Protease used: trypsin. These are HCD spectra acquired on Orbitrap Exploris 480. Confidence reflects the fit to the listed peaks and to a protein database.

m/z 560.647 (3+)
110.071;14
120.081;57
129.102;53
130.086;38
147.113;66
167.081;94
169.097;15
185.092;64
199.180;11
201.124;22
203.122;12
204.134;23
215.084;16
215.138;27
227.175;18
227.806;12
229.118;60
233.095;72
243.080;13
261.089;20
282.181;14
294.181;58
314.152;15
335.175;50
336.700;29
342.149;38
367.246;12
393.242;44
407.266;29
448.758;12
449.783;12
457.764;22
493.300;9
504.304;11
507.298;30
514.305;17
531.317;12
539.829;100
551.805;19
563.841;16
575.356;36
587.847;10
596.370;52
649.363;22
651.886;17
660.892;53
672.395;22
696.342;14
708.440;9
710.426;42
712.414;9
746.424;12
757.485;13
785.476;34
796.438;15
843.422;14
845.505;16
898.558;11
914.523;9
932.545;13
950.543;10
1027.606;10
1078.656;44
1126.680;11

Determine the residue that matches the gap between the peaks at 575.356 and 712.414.
The gap is 137.058, which matches histidine (H), residue mass 137.059.

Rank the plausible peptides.
EMVELPLRHPALFK - almost certain, 99%

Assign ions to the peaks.
147.113 [y1]; 294.181 [y2]; 407.266 [y3]; 204.134 [y3^2]; 575.356 [y5]; 712.414 [y6]; 1078.656 [y9]; 539.829 [y9^2]; 596.370 [y10^2]; 660.892 [y11^2]; 710.426 [y12^2]; 261.089 [b2]; 129.102 [y1-H2O]; 130.086 [y1-NH3]; 531.317 [y9-NH3^2]; 651.886 [y11-H2O^2]; 243.080 [b2-H2O]; 342.149 [b3-H2O]; 233.095 [a2]; 169.097 [internal PA]; 201.124 [internal VE-CO]; 229.118 [internal VE]; 282.181 [internal PAL]; 367.246 [internal PLR]; 504.304 [internal PLRH]; 672.395 [internal PLRHPA]; 110.071 [imm(H)]; 120.081 [imm(F)]

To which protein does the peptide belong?
Transitional endoplasmic reticulum ATPase (Vcp, Q01853), residues 218 to 231.

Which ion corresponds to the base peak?
The m/z 539.829 peak is y9^2, meaning the last 9 residues (PLRHPALFK), charge 2+.

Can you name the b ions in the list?
b2.